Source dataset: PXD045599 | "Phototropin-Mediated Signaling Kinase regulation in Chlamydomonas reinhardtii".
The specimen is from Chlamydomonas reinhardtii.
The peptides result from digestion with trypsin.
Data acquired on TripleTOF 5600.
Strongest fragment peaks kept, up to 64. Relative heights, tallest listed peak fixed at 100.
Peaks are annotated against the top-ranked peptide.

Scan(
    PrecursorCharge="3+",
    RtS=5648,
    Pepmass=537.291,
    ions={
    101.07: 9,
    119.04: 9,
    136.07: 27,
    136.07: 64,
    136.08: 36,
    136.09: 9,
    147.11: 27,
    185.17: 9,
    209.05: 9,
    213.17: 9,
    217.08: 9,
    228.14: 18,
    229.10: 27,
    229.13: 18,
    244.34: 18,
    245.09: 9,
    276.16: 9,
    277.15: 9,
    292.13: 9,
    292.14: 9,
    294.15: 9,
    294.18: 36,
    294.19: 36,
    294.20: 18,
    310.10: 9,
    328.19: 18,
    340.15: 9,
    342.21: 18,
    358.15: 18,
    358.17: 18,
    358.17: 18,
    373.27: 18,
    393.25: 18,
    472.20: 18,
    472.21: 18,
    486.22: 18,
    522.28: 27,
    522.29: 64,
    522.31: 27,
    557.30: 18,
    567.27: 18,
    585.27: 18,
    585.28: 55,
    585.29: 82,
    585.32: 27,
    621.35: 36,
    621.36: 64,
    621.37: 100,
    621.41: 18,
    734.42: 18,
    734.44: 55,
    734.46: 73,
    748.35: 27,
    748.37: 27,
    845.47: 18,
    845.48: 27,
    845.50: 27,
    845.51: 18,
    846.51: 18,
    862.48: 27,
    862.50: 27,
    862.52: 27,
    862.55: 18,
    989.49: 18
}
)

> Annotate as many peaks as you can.
101.07 (Q immonium); 136.07 (Y immonium); 147.11 (y1); 228.14 (b2); 277.15 (y2-NH3); 294.18 (y2); 393.25 (y3); 472.20 (b4); 522.29 (y4); 567.27 (b5-H2O); 585.28 (b5); 621.36 (y5); 734.44 (y6); 748.35 (b6); 845.48 (y7-NH3); 862.50 (y7); 989.49 (b8)

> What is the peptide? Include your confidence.
VQDELYQLVEVFK, probability 99%

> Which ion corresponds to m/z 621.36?
The identity of the m/z 621.36 peak is y5: the last 5 residues (VEVFK), charge 1+.

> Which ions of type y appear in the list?
y1, y2, y3, y4, y5, y6 and y7.